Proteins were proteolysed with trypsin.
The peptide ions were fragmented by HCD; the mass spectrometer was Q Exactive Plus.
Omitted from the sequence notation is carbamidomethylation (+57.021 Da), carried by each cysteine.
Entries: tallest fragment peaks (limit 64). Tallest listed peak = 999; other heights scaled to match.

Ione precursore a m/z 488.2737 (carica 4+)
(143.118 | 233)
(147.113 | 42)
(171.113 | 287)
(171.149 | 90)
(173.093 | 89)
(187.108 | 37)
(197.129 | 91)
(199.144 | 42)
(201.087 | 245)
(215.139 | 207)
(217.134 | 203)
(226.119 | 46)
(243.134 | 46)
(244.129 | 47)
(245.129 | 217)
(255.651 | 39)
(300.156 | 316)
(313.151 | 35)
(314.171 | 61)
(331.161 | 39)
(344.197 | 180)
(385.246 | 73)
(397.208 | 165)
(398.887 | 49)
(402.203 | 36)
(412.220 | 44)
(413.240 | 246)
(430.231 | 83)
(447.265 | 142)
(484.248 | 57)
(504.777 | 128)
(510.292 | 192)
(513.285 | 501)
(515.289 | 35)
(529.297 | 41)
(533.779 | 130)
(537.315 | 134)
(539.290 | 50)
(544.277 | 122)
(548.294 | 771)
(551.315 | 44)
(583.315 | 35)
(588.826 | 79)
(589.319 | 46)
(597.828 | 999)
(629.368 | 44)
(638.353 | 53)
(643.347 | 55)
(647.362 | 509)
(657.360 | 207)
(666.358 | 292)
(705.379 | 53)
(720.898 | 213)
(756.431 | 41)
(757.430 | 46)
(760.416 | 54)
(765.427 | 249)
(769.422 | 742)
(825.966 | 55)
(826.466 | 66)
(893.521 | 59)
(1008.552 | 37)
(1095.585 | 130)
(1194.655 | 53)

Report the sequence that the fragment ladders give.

Precursor (4+) at m/z 488.2737: neutral mass 1949.066 Da.

The y ions, taken from the C-terminus, build up from water plus a proton (19.018):
y1 147.113: +128.095 = K
y? 537.315: +390.202 = a gap, not read here
y? 666.358: +129.043 = E
y? 765.427: +99.069 = V
y? 893.521: +128.094 = K
y? 1008.552: +115.031 = D
y? 1095.585: +87.033 = S
y? 1194.655: +99.070 = V
MH+ - last y ion: 755.42 = a gap, not read here

We read the b series from the N-terminus, starting from a proton (1.007):
b2 171.113: +170.106 = a gap consistent with A + V, or G + L/I
b3 300.156: +129.043 = E
b4 413.240: +113.084 = L/I
b5 510.292: +97.052 = P
b6 657.360: +147.068 = F
b7 756.431: +99.071 = V

The steps fix <gap 170.106>ELPFVVSDKVE<gap 390.202>K, where a mass stands for residues that they leave open. L stands for leucine or isoleucine, which have the same mass.

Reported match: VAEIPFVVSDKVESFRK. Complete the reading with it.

VA weighs 170.106, for the gap of 170.106.
SFR weighs 390.202, for the gap of 390.202.
Calculated mass 1949.062 Da; observed 1949.066 Da.

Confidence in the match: secure, 99%
Peak labels:
143.118,a2
147.113,y1
171.113,b2
171.149,internal-VV-CO
173.093,internal-AE-CO
187.108,internal-VS
199.144,internal-VV
201.087,internal-AE
215.139,internal-EI-CO
217.134,y3-NH3^2
243.134,internal-EI
244.129,internal-DK
245.129,internal-PF
300.156,b3
313.151,internal-SDK-H2O
314.171,internal-AEI
331.161,internal-SDK
344.197,internal-PFV
385.246,a4
398.887,y10^3
413.240,b4
430.231,internal-VSDK
447.265,y7^2
504.777,y8^2
510.292,b5
513.285,y13^3
537.315,y4
539.290,y9-H2O^2
548.294,y9^2
588.826,y10-H2O^2
589.319,y10-NH3^2
597.828,y10^2
629.368,a6
638.353,y11-H2O^2
647.362,y11^2
657.360,b6
666.358,y5
720.898,y12^2
756.431,b7
760.416,y13-H2O^2
765.427,y6
769.422,y13^2
825.966,y14^2
826.466,y14^2 isotope
893.521,y7
1008.552,y8
1095.585,y9
1194.655,y10